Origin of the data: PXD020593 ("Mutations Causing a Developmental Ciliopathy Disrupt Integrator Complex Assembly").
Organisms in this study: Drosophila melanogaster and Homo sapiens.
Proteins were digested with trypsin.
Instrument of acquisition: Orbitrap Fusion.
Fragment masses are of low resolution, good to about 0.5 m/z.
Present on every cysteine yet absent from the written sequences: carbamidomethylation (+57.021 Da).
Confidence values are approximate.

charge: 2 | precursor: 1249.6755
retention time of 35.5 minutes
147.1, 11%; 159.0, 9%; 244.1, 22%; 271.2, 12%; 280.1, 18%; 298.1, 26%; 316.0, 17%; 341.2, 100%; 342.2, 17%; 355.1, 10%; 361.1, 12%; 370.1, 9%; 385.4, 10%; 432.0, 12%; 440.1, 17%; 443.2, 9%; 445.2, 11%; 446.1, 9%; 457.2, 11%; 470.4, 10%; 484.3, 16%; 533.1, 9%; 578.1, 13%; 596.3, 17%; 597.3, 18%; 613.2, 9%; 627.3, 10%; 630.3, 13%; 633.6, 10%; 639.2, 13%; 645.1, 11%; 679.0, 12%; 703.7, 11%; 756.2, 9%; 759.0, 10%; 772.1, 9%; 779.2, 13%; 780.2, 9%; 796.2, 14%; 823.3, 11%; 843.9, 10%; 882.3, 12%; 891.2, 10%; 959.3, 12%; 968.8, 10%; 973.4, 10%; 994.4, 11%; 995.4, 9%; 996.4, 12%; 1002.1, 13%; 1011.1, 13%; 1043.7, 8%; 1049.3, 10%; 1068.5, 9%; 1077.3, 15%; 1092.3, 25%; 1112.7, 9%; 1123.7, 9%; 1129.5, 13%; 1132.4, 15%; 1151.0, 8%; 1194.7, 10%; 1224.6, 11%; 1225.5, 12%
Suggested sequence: DSIYPVTITNAVTGAATNLGVVPPK
Chance of being right: 0.90
Alternative assignments: none
Molecular formula: C112H184N28O36; Calculated monoisotopic mass: 2497.3428 Da; Error: -2.5 ppm; Matched intensity: 28%; Bonds covered: 9 of 24
Explained peaks: 147.1 y1 | 244.1 y2 | 298.1 b3-H2O | 316.0 b3 | 341.2 y3 | 440.1 y4 | 596.3 y6 | 823.3 y8 | 1123.7 y12 | 1224.6 y13